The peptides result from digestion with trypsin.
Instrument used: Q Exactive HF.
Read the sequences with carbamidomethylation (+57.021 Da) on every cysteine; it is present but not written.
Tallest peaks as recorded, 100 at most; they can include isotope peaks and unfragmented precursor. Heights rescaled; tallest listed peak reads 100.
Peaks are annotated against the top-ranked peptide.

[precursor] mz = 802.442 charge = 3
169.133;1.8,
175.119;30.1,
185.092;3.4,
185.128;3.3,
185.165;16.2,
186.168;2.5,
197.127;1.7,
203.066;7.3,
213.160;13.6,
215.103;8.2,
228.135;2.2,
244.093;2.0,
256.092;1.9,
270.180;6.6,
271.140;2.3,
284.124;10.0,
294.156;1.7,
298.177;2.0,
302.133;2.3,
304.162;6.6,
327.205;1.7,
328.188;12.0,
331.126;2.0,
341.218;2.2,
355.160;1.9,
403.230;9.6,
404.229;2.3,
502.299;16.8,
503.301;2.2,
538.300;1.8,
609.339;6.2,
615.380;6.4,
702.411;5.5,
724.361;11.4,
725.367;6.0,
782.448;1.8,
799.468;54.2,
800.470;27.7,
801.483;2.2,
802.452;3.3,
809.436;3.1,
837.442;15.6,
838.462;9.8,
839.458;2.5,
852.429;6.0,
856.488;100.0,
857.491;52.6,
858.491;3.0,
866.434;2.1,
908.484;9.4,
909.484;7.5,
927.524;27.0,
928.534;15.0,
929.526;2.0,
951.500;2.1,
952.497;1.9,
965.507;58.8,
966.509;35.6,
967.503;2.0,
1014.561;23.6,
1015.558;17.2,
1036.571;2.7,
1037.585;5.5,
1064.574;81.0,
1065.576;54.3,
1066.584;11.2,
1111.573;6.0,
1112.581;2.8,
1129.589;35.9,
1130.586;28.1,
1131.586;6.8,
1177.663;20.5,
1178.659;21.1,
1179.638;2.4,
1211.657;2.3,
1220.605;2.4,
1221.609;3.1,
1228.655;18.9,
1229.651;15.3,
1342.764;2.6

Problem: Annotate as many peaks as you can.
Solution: 175.119 y1 +R, 304.162 y2 +E, 403.230 y3 +V, 502.299 y4 +V, 615.380 y5 +I, 702.411 y6 +S, 799.468 y7 +P, 856.488 y8 +G, 927.524 y9 +A, 1014.561 y10 +S, 1129.589 y11 +D, 1228.655 y12 +V, 213.160 b2 +VL, 538.300 b5 +TSH, 609.339 b6 +A, 724.361 b7 +D, 837.442 b8 +I, 908.484 b9 +A, 965.507 b10 +G, 1064.574 b11 +V, 1177.663 b12 +I, 782.448 y7-NH3, 1111.573 y11-H2O, 185.165 a2, 185.092 PS internal, 185.128 IA internal, 203.066 DS internal, 215.103 VD internal, 228.135 AGV internal, 270.180 GVI internal, 284.124 VDS-H2O internal, 298.177 PSI internal, 302.133 VDS internal, 328.188 IVD internal, 331.126 DSAG internal, 341.218 IAGV internal, 186.168 a2 13C, 503.301 y4 13C, 725.367 b7 13C, 800.470 y7 13C, 857.491 y8 13C, 858.491 y8 13C2, 909.484 b9 13C, 928.534 y9 13C, 966.509 b10 13C, 1015.558 y10 13C, 1065.576 b11 13C, 1066.584 b11 13C2, 1112.581 y11-H2O 13C, 1130.586 y11 13C, 1131.586 y11 13C2, 1178.659 b12 13C, 1229.651 y12 13C

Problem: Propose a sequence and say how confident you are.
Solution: VLTSHADIAGVIVDSAGPSIVVER (firm, 99%)

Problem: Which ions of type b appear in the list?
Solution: b2, b5, b6, b7, b8, b9, b10, b11 and b12.

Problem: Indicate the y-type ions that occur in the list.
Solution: y1, y2, y3, y4, y5, y6, y7, y8, y9, y10, y11 and y12.

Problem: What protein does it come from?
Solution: SseB family protein (PWF71_04705, A0AAJ5VD23, Microbacterium maritypicum), residues 347 to 370; number of other genes with the same peptide: 1.